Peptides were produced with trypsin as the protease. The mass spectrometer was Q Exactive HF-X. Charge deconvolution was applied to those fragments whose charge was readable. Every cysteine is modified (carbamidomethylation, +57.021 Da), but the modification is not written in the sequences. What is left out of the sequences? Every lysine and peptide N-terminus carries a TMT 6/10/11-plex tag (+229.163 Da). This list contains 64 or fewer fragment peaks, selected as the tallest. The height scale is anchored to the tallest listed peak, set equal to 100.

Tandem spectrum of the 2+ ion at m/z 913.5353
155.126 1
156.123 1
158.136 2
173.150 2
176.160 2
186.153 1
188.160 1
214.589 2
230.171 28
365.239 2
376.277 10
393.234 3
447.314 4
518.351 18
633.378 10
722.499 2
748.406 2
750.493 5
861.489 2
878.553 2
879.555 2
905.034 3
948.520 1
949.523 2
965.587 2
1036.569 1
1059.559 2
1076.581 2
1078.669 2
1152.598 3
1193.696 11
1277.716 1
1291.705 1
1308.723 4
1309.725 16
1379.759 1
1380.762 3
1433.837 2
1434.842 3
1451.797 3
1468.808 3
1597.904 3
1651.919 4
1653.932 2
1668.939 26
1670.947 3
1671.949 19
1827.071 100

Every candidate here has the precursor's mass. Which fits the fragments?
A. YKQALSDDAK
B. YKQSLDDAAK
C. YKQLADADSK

B, namely YKQSLDDAAK.

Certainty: near certain
Annotation:
m/z 376.277: y1+
m/z 447.314: y2+
m/z 518.351: y3+
m/z 633.378: y4+
m/z 748.406: y5+
m/z 861.489: y6+
m/z 948.520: y7+
m/z 1076.581: y8+
m/z 1433.837: y9+
m/z 393.234: b1+
m/z 750.493: b2+
m/z 878.553: b3+
m/z 965.587: b4+
m/z 1078.669: b5+
m/z 1193.696: b6+
m/z 1308.723: b7+
m/z 1379.759: b8+
m/z 1059.559: y8-NH3+
m/z 1291.705: b7-NH3+
m/z 365.239: a1+
m/z 722.499: a2+
m/z 230.171: cleaved tag
m/z 879.555: b3+ isotope